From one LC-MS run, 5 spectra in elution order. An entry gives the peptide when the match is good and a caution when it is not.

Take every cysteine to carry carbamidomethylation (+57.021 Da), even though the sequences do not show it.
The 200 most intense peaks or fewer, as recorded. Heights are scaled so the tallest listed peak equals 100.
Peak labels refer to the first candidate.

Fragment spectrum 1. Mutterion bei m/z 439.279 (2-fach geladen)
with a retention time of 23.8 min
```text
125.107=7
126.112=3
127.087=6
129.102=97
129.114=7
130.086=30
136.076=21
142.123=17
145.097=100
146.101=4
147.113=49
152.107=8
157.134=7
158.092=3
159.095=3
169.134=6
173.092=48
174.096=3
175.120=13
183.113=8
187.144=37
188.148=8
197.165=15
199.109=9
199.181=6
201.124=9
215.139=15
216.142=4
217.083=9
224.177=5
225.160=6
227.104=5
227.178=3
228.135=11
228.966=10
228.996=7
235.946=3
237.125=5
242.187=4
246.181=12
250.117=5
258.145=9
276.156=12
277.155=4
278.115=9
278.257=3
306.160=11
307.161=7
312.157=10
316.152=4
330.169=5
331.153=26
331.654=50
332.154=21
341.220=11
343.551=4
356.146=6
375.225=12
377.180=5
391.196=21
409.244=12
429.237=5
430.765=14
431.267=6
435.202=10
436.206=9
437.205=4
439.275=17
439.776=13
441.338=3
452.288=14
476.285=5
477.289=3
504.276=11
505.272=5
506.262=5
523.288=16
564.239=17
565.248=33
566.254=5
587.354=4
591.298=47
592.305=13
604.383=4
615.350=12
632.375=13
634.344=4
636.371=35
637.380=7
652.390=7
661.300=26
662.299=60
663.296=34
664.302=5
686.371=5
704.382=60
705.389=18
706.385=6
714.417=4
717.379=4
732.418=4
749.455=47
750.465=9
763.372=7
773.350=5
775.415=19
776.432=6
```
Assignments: 147.113 (y1 +K); 246.181 (y2 +V); 409.244 (y3 +Y); 636.371 (y5 +NI); 749.455 (y6 +I); 242.187 (b2 +KI); 632.375 (b5 +NIY); 129.102 (y1-H2O); 130.086 (y1-NH3); 224.177 (b2-H2O); 225.160 (b2-NH3); 452.288 (b4-NH3); 615.350 (b5-NH3); 714.417 (b6-NH3); 604.383 (a5); 430.765 (p-NH3++); 341.220 (INI internal); 391.196 (NIY internal); 136.076 (imm. Y); 431.267 (p-NH3++ isotope); 637.380 (y5 isotope); 750.465 (y6 isotope)
Ranked matches:
1) KINIYVK [45%]
2) another sequence or form [55%]
Probably co-isolated: TALSEVEK/2 at m/z 438.74, with 173.092 (b2); 276.156 (y2); 375.225 (y3); 591.298 (y5); 704.382 (y6); 775.415 (y7)

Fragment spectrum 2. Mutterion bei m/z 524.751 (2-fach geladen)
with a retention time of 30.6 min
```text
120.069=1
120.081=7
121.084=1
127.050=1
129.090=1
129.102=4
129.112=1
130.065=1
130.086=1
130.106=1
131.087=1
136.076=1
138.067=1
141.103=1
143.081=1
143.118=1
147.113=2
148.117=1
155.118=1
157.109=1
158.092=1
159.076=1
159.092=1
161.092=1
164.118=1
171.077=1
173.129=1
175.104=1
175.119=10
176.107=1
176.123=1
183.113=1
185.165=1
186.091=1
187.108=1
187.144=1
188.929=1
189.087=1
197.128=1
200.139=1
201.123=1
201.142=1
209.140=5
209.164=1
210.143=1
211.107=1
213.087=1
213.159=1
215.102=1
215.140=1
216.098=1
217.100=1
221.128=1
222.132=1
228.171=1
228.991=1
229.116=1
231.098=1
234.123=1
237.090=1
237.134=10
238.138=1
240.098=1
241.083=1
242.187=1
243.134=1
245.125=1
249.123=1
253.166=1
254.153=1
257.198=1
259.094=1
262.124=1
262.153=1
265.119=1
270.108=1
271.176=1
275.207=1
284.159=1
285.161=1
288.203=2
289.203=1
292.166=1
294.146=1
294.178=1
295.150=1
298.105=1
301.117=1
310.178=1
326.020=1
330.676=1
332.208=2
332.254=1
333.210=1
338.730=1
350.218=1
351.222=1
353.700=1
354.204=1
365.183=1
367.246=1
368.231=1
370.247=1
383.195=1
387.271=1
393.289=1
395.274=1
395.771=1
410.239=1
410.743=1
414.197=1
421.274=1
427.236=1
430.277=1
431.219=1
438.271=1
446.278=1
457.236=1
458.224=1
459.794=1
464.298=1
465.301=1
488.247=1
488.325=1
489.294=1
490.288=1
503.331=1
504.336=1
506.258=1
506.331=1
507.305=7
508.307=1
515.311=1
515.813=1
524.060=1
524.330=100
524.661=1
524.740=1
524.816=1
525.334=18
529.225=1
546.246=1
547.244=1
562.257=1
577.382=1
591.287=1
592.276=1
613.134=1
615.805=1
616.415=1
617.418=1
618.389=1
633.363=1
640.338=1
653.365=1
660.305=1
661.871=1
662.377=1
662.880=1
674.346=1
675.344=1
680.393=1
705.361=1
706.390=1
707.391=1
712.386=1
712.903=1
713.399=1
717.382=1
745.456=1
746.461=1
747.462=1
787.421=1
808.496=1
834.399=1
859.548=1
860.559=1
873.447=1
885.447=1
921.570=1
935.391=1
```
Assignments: no assignments
Ranked matches: unassigned

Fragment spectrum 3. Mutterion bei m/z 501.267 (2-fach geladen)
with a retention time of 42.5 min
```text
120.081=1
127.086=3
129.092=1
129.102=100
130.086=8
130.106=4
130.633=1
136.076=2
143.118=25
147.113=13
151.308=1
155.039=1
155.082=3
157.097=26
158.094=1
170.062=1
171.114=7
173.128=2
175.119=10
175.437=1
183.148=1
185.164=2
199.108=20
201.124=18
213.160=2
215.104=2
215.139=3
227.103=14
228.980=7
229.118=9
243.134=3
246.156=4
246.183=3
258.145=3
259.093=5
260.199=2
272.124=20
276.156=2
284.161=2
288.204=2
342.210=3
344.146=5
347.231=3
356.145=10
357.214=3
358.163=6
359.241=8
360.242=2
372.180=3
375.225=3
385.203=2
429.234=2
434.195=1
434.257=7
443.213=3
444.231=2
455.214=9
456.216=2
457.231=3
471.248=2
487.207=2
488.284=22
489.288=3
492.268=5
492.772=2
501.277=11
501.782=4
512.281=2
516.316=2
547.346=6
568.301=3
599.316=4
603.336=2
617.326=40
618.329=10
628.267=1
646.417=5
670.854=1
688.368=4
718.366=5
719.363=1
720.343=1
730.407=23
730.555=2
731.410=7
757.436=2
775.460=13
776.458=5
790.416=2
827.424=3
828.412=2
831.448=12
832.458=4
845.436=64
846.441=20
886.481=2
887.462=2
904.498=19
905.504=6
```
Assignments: no assignments
Ranked matches: unidentified

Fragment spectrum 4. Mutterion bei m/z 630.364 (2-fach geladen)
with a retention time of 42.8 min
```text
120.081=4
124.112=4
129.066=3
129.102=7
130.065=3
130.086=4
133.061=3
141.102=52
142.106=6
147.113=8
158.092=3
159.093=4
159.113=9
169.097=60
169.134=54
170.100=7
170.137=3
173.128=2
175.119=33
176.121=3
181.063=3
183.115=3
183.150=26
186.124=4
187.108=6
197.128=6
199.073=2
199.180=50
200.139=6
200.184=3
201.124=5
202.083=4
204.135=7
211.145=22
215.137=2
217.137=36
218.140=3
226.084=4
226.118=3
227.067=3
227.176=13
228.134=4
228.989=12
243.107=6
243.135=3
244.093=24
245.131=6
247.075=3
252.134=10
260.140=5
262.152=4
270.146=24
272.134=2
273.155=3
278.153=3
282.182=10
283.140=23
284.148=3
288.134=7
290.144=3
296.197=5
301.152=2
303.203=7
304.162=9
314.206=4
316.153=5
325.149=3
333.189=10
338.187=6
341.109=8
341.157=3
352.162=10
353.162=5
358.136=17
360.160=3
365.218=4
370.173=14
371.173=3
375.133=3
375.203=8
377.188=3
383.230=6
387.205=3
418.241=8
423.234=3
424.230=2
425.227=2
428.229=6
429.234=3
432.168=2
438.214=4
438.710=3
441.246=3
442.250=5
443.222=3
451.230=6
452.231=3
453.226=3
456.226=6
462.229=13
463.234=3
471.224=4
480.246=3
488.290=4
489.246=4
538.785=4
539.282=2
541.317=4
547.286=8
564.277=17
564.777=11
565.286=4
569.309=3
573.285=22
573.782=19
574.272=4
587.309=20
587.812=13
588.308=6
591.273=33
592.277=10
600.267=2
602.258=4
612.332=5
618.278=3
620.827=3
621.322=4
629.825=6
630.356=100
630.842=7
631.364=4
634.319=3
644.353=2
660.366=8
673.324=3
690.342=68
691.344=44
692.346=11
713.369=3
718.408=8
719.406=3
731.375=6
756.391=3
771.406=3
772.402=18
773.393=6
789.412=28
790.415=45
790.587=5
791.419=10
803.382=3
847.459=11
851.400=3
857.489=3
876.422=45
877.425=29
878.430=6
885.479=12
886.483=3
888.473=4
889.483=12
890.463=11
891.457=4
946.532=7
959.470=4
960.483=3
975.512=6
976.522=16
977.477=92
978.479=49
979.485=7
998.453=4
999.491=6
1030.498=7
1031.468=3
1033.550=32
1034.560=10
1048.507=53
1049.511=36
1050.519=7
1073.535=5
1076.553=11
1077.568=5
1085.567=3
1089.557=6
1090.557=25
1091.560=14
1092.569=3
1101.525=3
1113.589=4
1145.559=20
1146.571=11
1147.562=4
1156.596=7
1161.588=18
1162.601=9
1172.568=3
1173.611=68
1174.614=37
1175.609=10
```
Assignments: 147.113 (y1 +K); 204.135 (y2 +G); 303.203 (y3 +V); 718.408 (y7); 847.459 (y8 +E); 424.230 (y8++); 946.532 (y9 +V); 1033.550 (y10 +S); 227.176 (b2 +LI); 314.206 (b3 +S); 129.102 (y1-H2O); 130.086 (y1-NH3); 186.124 (y2-H2O); 187.108 (y2-NH3); 296.197 (b3-H2O); 199.180 (a2); 200.184 (a2 isotope); 719.406 (y7 isotope); 1034.560 (y10 isotope)
Ranked matches:
1) LISVESTNIVGK [90%]
Modifications: none; Molecular formula: C55H98N14O19; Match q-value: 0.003

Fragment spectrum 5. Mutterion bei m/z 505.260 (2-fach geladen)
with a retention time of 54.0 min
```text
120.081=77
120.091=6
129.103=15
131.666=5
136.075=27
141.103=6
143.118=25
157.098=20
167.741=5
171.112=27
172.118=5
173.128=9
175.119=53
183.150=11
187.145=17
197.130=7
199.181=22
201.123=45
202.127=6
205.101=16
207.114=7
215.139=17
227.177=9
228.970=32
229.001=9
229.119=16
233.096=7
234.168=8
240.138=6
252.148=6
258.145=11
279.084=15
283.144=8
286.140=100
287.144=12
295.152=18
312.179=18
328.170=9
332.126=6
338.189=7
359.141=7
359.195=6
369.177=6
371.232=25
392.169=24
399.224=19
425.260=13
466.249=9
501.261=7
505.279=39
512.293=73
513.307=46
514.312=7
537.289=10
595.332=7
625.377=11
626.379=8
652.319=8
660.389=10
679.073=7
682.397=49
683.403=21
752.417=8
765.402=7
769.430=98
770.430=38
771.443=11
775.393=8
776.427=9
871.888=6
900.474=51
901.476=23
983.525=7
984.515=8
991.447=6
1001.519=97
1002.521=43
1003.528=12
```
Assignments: no assignments
Ranked matches: unassigned

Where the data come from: Experimental condition: organism: Metallosphaera javensis; material: whole cells; treatment: none (host monoculture). Digest: trypsin. These are HCD spectra acquired on Orbitrap Exploris 480.